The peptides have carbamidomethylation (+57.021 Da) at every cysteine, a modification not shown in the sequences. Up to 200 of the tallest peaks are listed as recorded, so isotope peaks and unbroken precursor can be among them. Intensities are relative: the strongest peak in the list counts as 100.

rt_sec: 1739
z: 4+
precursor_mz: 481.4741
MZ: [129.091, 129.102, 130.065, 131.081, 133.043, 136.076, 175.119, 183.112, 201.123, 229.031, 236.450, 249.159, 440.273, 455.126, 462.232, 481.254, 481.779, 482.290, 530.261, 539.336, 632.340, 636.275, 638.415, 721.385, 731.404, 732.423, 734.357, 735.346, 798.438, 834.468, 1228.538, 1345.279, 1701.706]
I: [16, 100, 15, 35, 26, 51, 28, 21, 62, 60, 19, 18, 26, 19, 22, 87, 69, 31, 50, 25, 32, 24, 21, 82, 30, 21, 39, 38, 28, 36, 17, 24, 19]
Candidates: {"QGYQCQVCTCVVHKR": "good"}
Modifications: only the fixed ones | Elemental formula: C78H127N27O24S3 | Mass error: -1.9 ppm | Bonds covered: 6 of 14 | Residues whose order the peaks leave open: Q1-V7, C8-T9, H13-K14
Fragment annotation: y1 at 175.119, y3 at 440.273, y4 at 539.336, y5 at 638.415, y6 at 798.438, y8^2 at 530.261, imm. C(cam) at 133.043, imm. Y at 136.076

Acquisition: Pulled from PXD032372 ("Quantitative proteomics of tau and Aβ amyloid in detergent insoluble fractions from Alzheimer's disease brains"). This one is from Homo sapiens. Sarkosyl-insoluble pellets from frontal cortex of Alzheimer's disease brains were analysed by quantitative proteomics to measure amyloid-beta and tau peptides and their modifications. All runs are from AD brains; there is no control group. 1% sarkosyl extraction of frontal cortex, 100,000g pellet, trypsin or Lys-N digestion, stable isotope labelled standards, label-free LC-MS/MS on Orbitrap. Experimental condition: material: frontal cortex; clinical group: Alzheimer's disease. Proteins were cut into peptides with trypsin. Which instrument and fragmentation? Orbitrap Eclipse and HCD.